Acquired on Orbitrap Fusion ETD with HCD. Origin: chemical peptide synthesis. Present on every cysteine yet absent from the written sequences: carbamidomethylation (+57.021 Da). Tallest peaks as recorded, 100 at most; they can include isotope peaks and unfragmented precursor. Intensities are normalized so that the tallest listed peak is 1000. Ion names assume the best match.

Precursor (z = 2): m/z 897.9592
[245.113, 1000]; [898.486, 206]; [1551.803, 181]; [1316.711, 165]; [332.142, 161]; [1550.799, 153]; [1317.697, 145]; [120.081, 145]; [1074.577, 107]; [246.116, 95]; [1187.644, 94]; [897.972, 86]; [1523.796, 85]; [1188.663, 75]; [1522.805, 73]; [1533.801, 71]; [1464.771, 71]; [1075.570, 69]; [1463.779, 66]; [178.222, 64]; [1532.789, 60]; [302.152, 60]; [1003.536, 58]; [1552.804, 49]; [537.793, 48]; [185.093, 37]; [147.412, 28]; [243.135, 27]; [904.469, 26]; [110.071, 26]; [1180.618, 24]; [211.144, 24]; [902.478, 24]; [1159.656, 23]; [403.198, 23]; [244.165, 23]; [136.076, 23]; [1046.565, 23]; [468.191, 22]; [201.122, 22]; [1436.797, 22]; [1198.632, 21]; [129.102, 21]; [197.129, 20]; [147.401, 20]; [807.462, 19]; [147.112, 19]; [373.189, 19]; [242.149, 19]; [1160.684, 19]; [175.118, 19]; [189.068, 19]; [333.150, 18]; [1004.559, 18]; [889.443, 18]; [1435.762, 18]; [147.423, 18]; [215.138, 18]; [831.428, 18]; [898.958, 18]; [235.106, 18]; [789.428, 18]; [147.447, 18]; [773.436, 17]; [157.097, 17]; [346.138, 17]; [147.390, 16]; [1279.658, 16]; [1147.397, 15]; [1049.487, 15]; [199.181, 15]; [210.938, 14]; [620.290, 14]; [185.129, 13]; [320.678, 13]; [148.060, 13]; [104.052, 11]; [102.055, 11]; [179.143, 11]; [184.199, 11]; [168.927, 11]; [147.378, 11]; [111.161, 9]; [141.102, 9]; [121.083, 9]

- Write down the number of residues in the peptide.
  It contains 16 residues.

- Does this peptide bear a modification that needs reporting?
  No, nothing to report.

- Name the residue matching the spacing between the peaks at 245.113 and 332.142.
  The residue mass of serine (S) is 87.032, which matches the gap of 87.029.

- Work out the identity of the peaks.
  y1 +E 148.060 | y2 +P 245.113 | y3 +S 332.142 | b2 +MG 189.068 | b3 +L 302.152 | b7 789.428 | b8 +D 904.469 | b9 +V 1003.536 | b10 +A 1074.577 | b10 2+ 537.793 | b11 +L 1187.644 | b12 +E 1316.711 | b13 +F 1463.779 | b14 +S 1550.799 | b14-H2O 1532.789 | b14-NH3 1533.801 | a10 1046.565 | a11 1159.656 | a13 1435.762 | a14 1522.805 | p-NH3 2+ 889.443 | int(SP-CO) 157.097 | int(SP) 185.093 | int(LA) 185.129 | int(LE-CO) 215.138 | int(FS) 235.106 | int(LE) 243.135 | imm. E 102.055 | imm. M 104.052 | imm. F 120.081 | imm. F isotope 121.083 | y2 isotope 246.116 | y3 isotope 333.150 | b10 isotope 1075.570 | b11 isotope 1188.663 | b12 isotope 1317.697 | b13 isotope 1464.771 | a14 isotope 1523.796 | b14 isotope 1551.803 | b14 2nd isotope 1552.804

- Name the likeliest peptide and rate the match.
  MGLLAFRDVALEFSPE
Reliability: near certain, 98%

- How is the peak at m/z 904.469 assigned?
  The signal at m/z 904.469 is annotated b8: the first 8 residues (MGLLAFRD), charge 1+.

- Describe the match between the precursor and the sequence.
  The theoretical m/z is 897.9584, which gives an error of +0.9 ppm.